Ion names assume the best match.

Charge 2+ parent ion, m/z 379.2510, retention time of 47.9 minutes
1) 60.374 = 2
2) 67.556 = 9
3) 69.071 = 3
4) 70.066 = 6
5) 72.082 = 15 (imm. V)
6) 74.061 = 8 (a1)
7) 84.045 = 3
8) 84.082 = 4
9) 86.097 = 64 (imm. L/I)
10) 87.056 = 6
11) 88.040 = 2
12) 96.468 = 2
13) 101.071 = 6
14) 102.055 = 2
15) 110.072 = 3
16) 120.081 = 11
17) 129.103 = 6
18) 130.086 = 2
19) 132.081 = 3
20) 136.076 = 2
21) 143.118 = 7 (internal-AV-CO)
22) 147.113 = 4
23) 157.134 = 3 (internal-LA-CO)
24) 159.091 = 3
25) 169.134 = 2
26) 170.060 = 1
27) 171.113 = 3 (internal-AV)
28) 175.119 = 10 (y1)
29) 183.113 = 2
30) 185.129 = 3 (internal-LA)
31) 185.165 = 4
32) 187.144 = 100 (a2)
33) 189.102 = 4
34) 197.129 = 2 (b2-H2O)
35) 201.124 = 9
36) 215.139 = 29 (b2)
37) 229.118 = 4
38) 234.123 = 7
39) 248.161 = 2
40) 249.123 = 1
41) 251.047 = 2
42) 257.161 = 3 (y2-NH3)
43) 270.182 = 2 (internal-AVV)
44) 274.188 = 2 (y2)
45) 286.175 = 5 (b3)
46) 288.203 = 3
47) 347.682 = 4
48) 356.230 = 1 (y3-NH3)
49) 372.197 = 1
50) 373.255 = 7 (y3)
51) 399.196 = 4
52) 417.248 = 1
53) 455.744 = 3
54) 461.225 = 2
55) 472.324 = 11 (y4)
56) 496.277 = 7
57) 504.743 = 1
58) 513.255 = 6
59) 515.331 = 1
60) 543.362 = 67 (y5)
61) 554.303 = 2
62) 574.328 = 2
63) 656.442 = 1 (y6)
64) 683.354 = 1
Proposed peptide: TLAVVVR
Posterior probability: 0.99
Other candidates: none
PTMs: none
Molecular formula: C34H64N10O9
Share of listed intensity explained: 69%
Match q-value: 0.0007
Organism: Pristionchus pacificus
Neutral mass: 756.487 Da

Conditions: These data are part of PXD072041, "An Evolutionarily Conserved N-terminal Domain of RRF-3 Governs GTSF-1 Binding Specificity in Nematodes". Species in the dataset: Caenorhabditis briggsae and Pristionchus pacificus. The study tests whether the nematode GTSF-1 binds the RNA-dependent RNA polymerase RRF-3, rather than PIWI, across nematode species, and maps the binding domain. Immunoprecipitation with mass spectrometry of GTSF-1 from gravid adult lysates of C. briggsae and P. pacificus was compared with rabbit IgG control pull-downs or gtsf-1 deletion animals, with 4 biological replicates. The sample: material: whole animals (gravid adults); genotype: wild type; treatment: IgG control (rabbit IgG); time: adult; extract: immunoprecipitation. Cleavage enzyme: trypsin. Spectra from Q Exactive Plus, fragmentation method HCD.